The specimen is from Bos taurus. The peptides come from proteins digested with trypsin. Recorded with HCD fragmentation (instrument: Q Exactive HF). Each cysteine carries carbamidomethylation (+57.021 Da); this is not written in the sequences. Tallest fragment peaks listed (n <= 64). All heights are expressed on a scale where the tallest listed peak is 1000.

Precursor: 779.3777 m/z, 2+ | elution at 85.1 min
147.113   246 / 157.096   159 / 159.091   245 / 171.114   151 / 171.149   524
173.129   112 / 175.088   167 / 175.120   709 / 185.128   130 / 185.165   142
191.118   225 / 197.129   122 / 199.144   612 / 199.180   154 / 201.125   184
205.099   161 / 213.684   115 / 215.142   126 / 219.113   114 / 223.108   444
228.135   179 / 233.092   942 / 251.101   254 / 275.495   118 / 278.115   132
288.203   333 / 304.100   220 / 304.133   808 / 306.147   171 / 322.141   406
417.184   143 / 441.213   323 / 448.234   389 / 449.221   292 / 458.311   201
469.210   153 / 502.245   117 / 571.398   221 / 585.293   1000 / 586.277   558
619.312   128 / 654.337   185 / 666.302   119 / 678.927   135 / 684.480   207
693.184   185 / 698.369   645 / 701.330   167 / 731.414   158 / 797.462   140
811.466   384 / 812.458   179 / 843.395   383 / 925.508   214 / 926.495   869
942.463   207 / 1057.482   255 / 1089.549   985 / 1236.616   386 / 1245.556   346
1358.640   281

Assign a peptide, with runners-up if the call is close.
YSAFYN[Deamidated]LLHCLR
Confidence in the match: 98%

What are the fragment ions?
175.120 y1 | 191.118 AF-CO internal | 219.113 AF internal | 223.108 a2 | 233.092 b2-H2O | 251.101 b2 | 288.203 y2 | 304.133 b3-H2O | 306.147 SAF internal | 322.141 b3 | 441.213 a4 | 448.234 y3 | 469.210 b4 | 585.293 y4 | 654.337 y10++ | 698.369 y5 | 811.466 y6 | 926.495 y7 | 1089.549 y8 | 1236.616 y9

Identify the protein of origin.
Prolactin (PRL, P01239), residues 195 to 206; it is shared, with other genes numbering 3.

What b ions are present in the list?
b2, b3 and b4.